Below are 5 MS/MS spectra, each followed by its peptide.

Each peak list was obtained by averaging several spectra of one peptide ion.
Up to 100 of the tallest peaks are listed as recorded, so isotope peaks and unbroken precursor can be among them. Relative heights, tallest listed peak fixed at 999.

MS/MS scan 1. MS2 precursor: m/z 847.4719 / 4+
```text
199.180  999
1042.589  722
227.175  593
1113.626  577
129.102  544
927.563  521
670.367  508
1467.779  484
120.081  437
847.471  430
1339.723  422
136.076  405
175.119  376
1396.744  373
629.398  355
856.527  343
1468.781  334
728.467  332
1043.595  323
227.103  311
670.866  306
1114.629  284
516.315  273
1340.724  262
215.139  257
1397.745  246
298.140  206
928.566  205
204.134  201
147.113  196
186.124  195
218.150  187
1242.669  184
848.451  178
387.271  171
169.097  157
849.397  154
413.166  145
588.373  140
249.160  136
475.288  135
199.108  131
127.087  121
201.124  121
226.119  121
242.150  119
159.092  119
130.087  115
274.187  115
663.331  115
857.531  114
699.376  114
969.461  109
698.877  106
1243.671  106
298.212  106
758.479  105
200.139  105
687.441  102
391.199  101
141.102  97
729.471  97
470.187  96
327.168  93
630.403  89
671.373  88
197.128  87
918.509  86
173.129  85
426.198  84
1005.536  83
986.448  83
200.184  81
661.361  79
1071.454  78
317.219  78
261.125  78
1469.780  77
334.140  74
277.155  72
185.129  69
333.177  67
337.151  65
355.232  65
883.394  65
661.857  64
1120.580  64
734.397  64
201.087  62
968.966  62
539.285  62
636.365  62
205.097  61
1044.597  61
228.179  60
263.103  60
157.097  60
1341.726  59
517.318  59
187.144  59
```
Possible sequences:
- LVFLFVHMLPGDPARLIAGPEADAQVIELVR	90%
PTMs: none; Chemical formula: C157H252N40O41S; Monoisotopic mass: 3385.8584 Da; Explained intensity: 68%; Backbone bonds with an ion: 13 of 30; Residues whose order the peaks leave open: L1-I17, A24-Q25
Labelled peaks: 120.081 imm F, 141.102 internal PA-CO, 169.097 internal PA, 175.119 y(1), 185.129 internal IA, 199.108 internal PE-CO, 199.180 internal LI-CO, 200.184 internal LI-CO 13C, 201.087 internal EA, 226.119 internal AGP, 227.103 internal PE, 227.175 internal LI, 228.179 internal LI 13C, 242.150 internal IAG, 274.187 y(2), 298.140 internal PEA, 298.212 internal LIA, 355.232 internal LIAG, 387.271 y(3), 413.166 internal PEAD, 516.315 y(4), 517.318 y(4) 13C, 629.398 y(5), 630.403 y(5) 13C, 661.361 y(12)-H2O^2+, 661.857 y(12)-H2O^2+ 13C, 670.367 y(12)^2+, 670.866 y(12)^2+ 13C, 671.373 y(12)^2+ 13C2, 698.877 y(13)^2+, 699.376 y(13)^2+ 13C, 728.467 y(6), 729.471 y(6) 13C, 734.397 y(14)^2+, 847.471 p^4+, 927.563 y(8), 928.566 y(8) 13C, 1042.589 y(9), 1043.595 y(9) 13C, 1044.597 y(9) 13C2, 1113.626 y(10), 1114.629 y(10) 13C, 1242.669 y(11), 1243.671 y(11) 13C, 1339.723 y(12), 1340.724 y(12) 13C, 1341.726 y(12) 13C2, 1396.744 y(13), 1397.745 y(13) 13C, 1467.779 y(14), 1468.781 y(14) 13C, 1469.780 y(14) 13C2

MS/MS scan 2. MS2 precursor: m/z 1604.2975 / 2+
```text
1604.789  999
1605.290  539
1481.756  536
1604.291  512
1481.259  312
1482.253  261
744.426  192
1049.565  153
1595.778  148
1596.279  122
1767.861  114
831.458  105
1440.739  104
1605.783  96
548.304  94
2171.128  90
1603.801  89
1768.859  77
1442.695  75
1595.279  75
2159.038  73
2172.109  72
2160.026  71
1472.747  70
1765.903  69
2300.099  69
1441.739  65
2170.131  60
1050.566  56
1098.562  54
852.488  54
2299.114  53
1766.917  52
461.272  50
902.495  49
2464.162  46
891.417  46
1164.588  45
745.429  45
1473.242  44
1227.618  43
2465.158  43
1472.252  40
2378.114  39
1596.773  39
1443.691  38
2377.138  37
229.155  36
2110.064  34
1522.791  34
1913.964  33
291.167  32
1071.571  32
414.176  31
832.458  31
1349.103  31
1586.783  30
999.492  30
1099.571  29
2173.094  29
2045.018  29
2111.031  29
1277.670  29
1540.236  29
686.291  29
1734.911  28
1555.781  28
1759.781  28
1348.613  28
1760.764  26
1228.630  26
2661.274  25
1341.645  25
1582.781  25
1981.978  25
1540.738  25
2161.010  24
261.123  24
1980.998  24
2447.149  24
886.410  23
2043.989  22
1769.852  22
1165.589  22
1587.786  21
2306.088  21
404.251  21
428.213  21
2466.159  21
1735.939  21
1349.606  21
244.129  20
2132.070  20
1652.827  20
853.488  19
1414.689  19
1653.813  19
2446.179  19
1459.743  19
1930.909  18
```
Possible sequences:
- MDPARDTVLVENTPIDYLDFASPVSGLGSK	99%
PTMs: none; Chemical formula: C141H223N35O48S; Monoisotopic mass: 3206.5805 Da; Explained intensity: 84%; Backbone bonds with an ion: 20 of 29; Residues whose order the peaks leave open: M1-D2, P3-D6, T7-V8, P14-I15, P23-V24, G28-K30
Labelled peaks: 244.129 internal VSG, 291.167 y(3), 404.251 y(4), 461.272 y(5), 548.304 y(6), 686.291 b(6), 744.426 y(8), 745.429 y(8) 13C, 831.458 y(9), 832.458 y(9) 13C, 886.410 b(8), 902.495 y(10), 999.492 b(9), 1049.565 y(11), 1050.566 y(11) 13C, 1098.562 b(10), 1099.571 b(10) 13C, 1164.588 y(12), 1165.589 y(12) 13C, 1227.618 b(11), 1228.630 b(11) 13C, 1277.670 y(13), 1341.645 b(12), 1414.689 a(13), 1440.739 y(14), 1441.739 y(14) 13C, 1442.695 b(13), 1443.691 b(13) 13C, 1472.252 y(28)-H2O^2+, 1472.747 y(28)-H2O^2+ 13C, 1473.242 y(28)-H2O^2+ 13C2, 1481.259 y(28)^2+, 1481.756 y(28)^2+ 13C, 1482.253 y(28)^2+ 13C2, 1555.781 y(15), 1595.279 p-H2O^2+, 1595.778 p-H2O^2+ 13C, 1596.279 p-H2O^2+ 13C2, 1596.773 p-H2O^2+ 13C3, 1604.291 p^2+, 1604.789 p^2+ 13C, 1605.290 p^2+ 13C2, 1605.783 p^2+ 13C3, 1652.827 b(15), 1653.813 b(15) 13C, 1765.903 y(17), 1766.917 y(17) 13C, 1767.861 b(16), 1768.859 b(16) 13C, 1769.852 b(16) 13C2, 1930.909 b(17), 1980.998 y(19), 1981.978 y(19) 13C, 2043.989 b(18), 2045.018 b(18) 13C, 2159.038 b(19), 2160.026 b(19) 13C, 2161.010 b(19) 13C2, 2306.088 b(20), 2377.138 b(21), 2378.114 b(21) 13C, 2446.179 b(22)-H2O, 2447.149 b(22)-NH3, 2464.162 b(22), 2465.158 b(22) 13C, 2466.159 b(22) 13C2

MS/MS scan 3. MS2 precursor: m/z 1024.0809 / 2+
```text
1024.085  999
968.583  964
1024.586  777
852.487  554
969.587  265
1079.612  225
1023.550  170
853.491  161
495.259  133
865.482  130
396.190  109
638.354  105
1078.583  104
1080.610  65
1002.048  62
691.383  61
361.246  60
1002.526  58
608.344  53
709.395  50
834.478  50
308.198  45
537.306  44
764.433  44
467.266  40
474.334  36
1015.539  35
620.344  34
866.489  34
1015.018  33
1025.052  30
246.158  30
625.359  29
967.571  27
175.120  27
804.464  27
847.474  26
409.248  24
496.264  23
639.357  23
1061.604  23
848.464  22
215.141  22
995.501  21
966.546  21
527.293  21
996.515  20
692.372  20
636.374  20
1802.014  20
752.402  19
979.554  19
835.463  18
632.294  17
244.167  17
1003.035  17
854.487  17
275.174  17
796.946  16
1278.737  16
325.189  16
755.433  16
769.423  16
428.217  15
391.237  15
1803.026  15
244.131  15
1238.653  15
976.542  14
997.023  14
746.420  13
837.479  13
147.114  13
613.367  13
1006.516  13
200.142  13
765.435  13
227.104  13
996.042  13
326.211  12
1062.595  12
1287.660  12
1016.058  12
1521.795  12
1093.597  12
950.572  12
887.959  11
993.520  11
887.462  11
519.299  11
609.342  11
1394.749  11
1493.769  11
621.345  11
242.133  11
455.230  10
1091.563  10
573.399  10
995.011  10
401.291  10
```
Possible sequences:
- LVLELTERNPIPVTPEAR	90%
PTMs: none; Chemical formula: C91H155N25O28; Monoisotopic mass: 2046.1473 Da; Explained intensity: 34%; Backbone bonds with an ion: 7 of 17; Residues whose order the peaks leave open: L1-E4, L5-E7, P10-I11, P12-E16
Labelled peaks: 175.120 y(1), 246.158 y(2), 308.198 internal PIP, 325.189 internal NPI, 455.230 y(4)-NH3, 625.359 y(11)^2+, 752.402 y(7)-NH3, 769.423 y(7), 796.946 y(14)^2+, 865.482 y(8)-NH3, 866.489 y(8)-NH3 13C, 979.554 y(9), 1024.085 p^2+, 1024.586 p^2+ 13C, 1093.597 y(10), 1278.737 b(11), 1802.014 b(16), 1803.026 b(16) 13C

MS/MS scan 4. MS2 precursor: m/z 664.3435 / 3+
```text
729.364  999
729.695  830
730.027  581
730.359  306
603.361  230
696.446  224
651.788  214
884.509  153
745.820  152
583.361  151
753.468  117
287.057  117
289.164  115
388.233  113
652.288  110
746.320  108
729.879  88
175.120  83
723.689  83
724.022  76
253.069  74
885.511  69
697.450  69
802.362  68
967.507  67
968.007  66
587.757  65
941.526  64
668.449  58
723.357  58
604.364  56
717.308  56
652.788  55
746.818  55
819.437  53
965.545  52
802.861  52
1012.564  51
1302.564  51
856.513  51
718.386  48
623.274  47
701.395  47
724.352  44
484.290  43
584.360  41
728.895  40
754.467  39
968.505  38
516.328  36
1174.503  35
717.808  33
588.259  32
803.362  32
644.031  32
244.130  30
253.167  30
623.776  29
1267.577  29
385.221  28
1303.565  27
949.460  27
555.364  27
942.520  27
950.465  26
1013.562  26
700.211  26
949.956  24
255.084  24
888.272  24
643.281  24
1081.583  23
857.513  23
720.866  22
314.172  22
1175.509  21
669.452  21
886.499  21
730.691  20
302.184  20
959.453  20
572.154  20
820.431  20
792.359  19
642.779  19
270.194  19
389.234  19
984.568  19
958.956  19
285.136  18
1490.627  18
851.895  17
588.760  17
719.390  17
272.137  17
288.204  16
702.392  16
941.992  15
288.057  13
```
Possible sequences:
- LRDVVIGMGAC[+57.0215]TDSKVNR	99%
PTMs: carbamidomethylation on C11; Chemical formula: C81H143N27O27S2; Monoisotopic mass: 1990.0088 Da; Explained intensity: 29%; Backbone bonds with an ion: 16 of 17; Residues whose order the peaks leave open: L1-R2
Labelled peaks: 175.120 y(1), 253.167 b(2)-NH3, 270.194 b(2), 272.137 y(2)-NH3, 289.164 y(2), 302.184 y(5)^2+, 314.172 internal DVV, 385.221 b(3), 388.233 y(3), 389.234 y(3) 13C, 484.290 b(4), 516.328 y(4), 555.364 a(5), 583.361 b(5), 584.360 b(5) 13C, 603.361 y(5), 604.364 y(5) 13C, 668.449 a(6), 669.452 a(6) 13C, 696.446 b(6), 697.450 b(6) 13C, 718.386 y(6), 719.390 y(6) 13C, 753.468 b(7), 754.467 b(7) 13C, 819.437 y(7), 820.431 y(7) 13C, 856.513 a(8), 857.513 a(8) 13C, 884.509 b(8), 885.511 b(8) 13C, 941.526 b(9), 942.520 b(9) 13C, 984.568 a(10), 1012.564 b(10), 1013.562 b(10) 13C

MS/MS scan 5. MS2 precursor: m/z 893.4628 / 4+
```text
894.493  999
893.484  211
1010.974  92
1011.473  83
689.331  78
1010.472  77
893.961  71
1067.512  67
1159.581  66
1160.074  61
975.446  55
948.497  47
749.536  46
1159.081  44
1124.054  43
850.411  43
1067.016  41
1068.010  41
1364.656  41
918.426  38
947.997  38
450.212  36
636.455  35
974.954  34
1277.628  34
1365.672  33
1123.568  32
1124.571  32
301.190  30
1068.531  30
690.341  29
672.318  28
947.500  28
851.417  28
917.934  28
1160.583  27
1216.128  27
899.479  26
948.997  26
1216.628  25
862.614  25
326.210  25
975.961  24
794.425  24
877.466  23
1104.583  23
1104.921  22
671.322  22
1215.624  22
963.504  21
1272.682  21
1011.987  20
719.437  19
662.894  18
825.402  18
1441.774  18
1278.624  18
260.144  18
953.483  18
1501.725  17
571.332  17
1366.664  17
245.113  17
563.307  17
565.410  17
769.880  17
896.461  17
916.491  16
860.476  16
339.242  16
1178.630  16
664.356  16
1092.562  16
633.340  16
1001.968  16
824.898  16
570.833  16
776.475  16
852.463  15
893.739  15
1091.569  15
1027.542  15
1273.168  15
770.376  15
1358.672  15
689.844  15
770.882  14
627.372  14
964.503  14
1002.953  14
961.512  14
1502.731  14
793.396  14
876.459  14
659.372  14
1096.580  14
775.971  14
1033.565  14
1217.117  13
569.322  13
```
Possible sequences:
- MKDNTVPLKLIALLAN[+0.9840]GEFHSGEQLGETLGMSR	99%
PTMs: deamidation on N16; Chemical formula: C155H256N42O50S2; Monoisotopic mass: 3569.8222 Da; Explained intensity: 39%; Backbone bonds with an ion: 23 of 32; Residues whose order the peaks leave open: M1-K2, D3-N4, T5-V6, P7-L8, G17-E18, G22-E23, G30-R33
Labelled peaks: 245.113 b(4)^2+, 260.144 b(2), 339.242 internal PLK, 450.212 y(4), 563.307 y(5), 565.410 internal PLKLI, 570.833 b(10)^2+, 571.332 b(10)^2+ 13C, 627.372 b(11)^2+, 636.455 internal PLKLIA, 662.894 b(12)^2+, 664.356 y(6), 671.322 b(6)-H2O, 672.318 b(6)-NH3, 689.331 b(6), 690.341 b(6) 13C, 719.437 b(13)^2+, 775.971 b(14)^2+, 776.475 b(14)^2+ 13C, 793.396 y(7), 824.898 y(15)^2+, 825.402 y(15)^2+ 13C, 850.411 y(8), 851.417 y(8) 13C, 893.484 p^4+, 893.739 p^4+ 13C, 899.479 b(8), 917.934 y(17)^2+, 918.426 y(17)^2+ 13C, 961.512 y(27)^3+, 963.504 y(9), 964.503 y(9) 13C, 975.446 y(18)^2+, 975.961 y(18)^2+ 13C, 1001.968 y(19)-H2O^2+, 1067.512 y(20)^2+, 1068.010 y(20)^2+ 13C, 1091.569 y(10), 1092.562 y(10) 13C, 1104.583 y(31)^3+, 1104.921 y(31)^3+ 13C, 1124.054 y(21)^2+, 1124.571 y(21)^2+ 13C, 1272.682 y(24)^2+, 1273.168 y(24)^2+ 13C, 1277.628 y(12), 1278.624 y(12) 13C, 1364.656 y(13), 1365.672 y(13) 13C, 1366.664 y(13) 13C2, 1441.774 y(27)^2+, 1501.725 y(14), 1502.731 y(14) 13C

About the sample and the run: This sample is of Escherichia coli origin. Fragmentation | HCD.